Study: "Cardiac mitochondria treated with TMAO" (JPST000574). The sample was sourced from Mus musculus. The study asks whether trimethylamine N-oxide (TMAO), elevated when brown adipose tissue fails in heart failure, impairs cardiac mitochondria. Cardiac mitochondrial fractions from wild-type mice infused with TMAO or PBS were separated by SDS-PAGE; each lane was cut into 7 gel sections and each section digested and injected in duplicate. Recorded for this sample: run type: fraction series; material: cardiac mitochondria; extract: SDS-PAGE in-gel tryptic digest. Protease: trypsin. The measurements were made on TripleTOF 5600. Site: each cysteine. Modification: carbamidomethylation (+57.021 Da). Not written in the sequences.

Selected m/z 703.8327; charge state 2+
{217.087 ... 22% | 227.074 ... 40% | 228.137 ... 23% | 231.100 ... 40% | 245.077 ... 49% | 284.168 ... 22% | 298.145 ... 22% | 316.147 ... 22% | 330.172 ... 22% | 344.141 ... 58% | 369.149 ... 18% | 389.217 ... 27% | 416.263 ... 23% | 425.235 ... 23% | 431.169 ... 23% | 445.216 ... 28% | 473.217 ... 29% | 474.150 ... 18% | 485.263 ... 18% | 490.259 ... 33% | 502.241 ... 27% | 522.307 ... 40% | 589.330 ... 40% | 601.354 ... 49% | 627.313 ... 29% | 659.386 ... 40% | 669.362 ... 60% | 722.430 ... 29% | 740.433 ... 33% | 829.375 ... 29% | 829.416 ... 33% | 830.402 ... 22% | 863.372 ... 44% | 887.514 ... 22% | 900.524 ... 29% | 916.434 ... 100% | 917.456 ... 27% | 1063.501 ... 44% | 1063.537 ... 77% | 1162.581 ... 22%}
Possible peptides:
1. EDVFSCFSFLR, probability 0.90
Modifications: only the fixed ones
Elemental formula: C64H91N15O19S
Calculated monoisotopic mass: 1405.6336 Da
Precursor mass error: +12.2 ppm
Bonds covered: 6 of 10
Protein's organism: Mus musculus
Precursor neutral mass: 1405.651 Da
Assigned peaks:
* 245.077 = b(2)+
* 316.147 = a(3)+
* 344.141 = b(3)+
* 522.307 = y(4)+
* 669.362 = y(5)+
* 829.416 = y(6)+
* 916.434 = y(7)+
* 1063.501 = y(8)+
* 1162.581 = y(9)+